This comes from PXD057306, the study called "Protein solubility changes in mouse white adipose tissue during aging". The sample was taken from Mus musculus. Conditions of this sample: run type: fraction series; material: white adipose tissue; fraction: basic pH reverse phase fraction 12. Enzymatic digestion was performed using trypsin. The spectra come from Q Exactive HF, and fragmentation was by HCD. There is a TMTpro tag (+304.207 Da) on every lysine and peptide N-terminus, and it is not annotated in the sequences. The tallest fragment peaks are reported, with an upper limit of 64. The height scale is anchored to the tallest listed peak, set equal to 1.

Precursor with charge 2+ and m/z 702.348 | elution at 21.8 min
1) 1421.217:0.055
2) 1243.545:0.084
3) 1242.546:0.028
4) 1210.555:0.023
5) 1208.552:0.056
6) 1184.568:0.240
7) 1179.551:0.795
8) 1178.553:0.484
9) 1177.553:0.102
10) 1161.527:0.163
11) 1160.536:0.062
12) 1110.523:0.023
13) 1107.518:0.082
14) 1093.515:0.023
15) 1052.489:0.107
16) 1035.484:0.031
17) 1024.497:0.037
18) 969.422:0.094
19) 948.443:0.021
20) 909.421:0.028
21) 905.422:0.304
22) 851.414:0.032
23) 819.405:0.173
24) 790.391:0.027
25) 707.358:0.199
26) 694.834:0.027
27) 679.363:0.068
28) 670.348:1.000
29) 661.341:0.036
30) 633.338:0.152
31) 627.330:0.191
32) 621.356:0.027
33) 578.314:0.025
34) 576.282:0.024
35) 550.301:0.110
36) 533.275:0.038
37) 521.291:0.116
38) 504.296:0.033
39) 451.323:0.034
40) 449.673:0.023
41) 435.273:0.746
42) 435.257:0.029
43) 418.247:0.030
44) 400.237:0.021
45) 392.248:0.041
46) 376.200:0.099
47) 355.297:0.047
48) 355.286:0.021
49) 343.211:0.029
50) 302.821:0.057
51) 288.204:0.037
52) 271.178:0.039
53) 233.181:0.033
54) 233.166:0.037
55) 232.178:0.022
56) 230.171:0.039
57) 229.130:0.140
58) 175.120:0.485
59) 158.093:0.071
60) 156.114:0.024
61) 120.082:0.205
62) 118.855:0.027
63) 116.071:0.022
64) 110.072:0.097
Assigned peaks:
* 175.120 = y1
* 288.204 = y2
* 435.273 = y3
* 550.301 = y4
* 392.248 = b1
* 521.291 = b2
* 578.314 = b3
* 707.358 = b4
* 969.422 = b6
* 158.093 = y1-NH3
* 271.178 = y2-NH3
* 418.247 = y3-NH3
* 533.275 = y4-NH3
* 633.338 = y5-CH4SO
* 819.405 = y7-CH4SO
* 948.443 = y8-CH4SO
* 790.391 = b5-CH4SO
* 905.422 = b6-CH4SO
* 1052.489 = b7-CH4SO
* 679.363 = a4
* 670.348 = prec-CH4SO++
* 120.082 = imm F
Suggested sequence: SEGEM[Oxidation]DFLR
How sure: almost certain, 99%
Molecular formula: C53[13C]7H95N13[15N]2O21S
Share of listed intensity explained: 54%
From protein: Eukaryotic translation initiation factor 3 subunit L (Eif3l, Q8QZY1)
Location: 208-216
Order not fixed by the main ion series: none